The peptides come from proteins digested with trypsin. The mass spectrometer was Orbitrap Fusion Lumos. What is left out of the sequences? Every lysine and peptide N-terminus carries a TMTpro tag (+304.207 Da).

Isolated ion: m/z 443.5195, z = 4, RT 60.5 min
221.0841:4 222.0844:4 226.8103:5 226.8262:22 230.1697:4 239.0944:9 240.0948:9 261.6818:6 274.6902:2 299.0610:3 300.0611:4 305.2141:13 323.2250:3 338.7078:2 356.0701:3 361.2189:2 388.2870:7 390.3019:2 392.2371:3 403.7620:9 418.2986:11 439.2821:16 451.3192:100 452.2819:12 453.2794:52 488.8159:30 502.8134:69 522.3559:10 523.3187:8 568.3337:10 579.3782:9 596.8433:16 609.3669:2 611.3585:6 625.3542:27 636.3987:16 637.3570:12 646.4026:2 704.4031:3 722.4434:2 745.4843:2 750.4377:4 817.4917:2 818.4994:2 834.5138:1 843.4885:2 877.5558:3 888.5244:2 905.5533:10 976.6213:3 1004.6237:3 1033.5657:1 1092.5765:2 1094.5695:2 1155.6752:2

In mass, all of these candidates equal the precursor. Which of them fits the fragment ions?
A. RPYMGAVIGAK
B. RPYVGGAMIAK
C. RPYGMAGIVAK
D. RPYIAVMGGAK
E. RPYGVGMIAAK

D
Compare the matched b and y ions: 7 for A, 5 for B, 5 for C, 14 for D and 5 for E.

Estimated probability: 0.99
Peak identities: [(451.3192, "y1"), (522.3559, "y2"), (261.6818, "y2^2"), (579.3782, "y3"), (636.3987, "y4"), (361.2189, "b3^2"), (834.5138, "b4"), (905.5533, "b5"), (453.2794, "b5^2"), (1004.6237, "b6"), (502.8134, "b6^2"), (568.3337, "b7^2"), (596.8433, "b8^2"), (625.3542, "b9^2"), (704.4031, "b3-17"), (817.4917, "b4-17"), (888.5244, "b5-17"), (877.5558, "a5"), (976.6213, "a6"), (305.2141, "tag ion")]